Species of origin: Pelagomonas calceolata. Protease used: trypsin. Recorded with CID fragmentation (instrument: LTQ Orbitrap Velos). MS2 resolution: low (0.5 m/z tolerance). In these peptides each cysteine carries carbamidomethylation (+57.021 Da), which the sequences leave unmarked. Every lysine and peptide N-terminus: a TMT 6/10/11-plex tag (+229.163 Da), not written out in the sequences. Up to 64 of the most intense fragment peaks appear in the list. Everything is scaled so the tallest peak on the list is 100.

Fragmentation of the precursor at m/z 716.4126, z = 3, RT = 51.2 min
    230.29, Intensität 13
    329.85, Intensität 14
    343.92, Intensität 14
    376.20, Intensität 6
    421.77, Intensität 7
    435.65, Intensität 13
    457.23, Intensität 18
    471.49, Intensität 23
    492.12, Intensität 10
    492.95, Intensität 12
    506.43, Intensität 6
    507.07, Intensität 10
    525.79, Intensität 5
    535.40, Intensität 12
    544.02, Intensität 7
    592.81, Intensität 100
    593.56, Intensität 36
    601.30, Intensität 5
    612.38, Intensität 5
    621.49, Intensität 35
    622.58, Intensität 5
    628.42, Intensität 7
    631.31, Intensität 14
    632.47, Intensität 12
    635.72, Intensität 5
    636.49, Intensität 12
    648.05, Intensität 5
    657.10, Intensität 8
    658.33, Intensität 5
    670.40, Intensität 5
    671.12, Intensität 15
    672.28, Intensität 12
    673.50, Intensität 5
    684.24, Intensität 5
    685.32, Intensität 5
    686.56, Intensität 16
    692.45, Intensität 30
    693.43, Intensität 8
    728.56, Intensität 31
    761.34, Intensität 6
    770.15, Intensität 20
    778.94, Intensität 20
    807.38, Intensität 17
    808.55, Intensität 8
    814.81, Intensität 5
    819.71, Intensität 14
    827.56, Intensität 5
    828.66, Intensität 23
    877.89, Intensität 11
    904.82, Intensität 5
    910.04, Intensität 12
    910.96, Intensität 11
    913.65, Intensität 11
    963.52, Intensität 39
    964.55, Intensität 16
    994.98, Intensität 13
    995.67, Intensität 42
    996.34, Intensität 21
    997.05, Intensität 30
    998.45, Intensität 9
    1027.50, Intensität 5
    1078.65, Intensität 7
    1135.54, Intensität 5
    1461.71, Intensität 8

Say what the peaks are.
343.92 is b2^2+, 376.20 is y3-17, 471.49 is b5^2+, 492.12 is y4, 507.07 is b6^2+, 535.40 is b7^2+, 592.81 is b8^2+, 612.38 is b9-18^2+, 621.49 is b9^2+, 671.12 is b10^2+, 686.56 is b2, 692.45 is y6, 693.43 is y6 M+1, 728.56 is b11^2+, 770.15 is b12-18^2+, 778.94 is b12^2+, 807.38 is y7, 808.55 is y7 M+1, 819.71 is b13-18^2+, 828.66 is b13^2+, 877.89 is b14^2+, 910.04 is y16^2+, 913.65 is b15^2+ or a5, 963.52 is y9, 964.55 is y9 M+1, 995.67 is b6-17, 1078.65 is y10, 1135.54 is y11, 1461.71 is y15

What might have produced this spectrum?
#1 VKPSAAGDGVDTVVAFR - 0.99

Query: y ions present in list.
y4, y6, y7, y9, y10, y11, y15 and y16.